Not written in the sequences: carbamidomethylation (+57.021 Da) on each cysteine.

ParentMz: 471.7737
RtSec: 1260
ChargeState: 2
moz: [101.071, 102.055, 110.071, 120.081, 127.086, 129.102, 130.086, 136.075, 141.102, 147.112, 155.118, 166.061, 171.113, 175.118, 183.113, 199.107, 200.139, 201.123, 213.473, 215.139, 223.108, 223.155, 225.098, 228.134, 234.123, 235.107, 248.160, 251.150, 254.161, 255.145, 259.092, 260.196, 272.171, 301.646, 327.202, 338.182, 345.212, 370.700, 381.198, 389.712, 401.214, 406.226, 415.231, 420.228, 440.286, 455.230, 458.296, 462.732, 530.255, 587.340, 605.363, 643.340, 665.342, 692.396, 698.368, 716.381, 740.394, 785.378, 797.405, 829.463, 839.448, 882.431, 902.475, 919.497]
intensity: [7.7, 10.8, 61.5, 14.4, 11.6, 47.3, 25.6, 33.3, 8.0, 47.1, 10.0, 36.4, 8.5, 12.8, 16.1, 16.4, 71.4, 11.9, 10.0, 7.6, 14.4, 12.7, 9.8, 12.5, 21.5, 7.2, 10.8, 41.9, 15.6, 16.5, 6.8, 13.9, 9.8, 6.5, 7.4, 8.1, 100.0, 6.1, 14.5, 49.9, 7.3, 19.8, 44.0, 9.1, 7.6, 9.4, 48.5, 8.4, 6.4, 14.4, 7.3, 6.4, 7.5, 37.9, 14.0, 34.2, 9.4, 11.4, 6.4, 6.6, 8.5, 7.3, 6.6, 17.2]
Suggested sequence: IHSFPTLK [confident]
Modifications: none; Formula: C45H71N11O11; Intensity explained: 43%; Stretches of unproven order: P5-T6
Ion assignments:
110.07: imm(H)
120.08: imm(F)
129.10: y1-18
130.09: y1-17
147.11: y1
223.16: a2
234.12: b4-18^2+
251.15: b2
260.20: y2
338.18: b3
389.71: b7-18^2+
406.23: y7-18^2+
415.23: y7^2+
440.29: y4-18
458.30: y4
605.36: y5
665.34: b6-18
692.40: y6

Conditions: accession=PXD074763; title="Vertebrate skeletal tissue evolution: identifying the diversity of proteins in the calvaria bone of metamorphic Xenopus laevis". Sample from Xenopus laevis. Experimental condition: material: calvaria bone (frontoparietal); time: stage NF60 (metamorphic tadpole). The peptides come from proteins digested with trypsin. The measurements used Q Exactive HF-X as the mass spectrometer and HCD for fragmentation.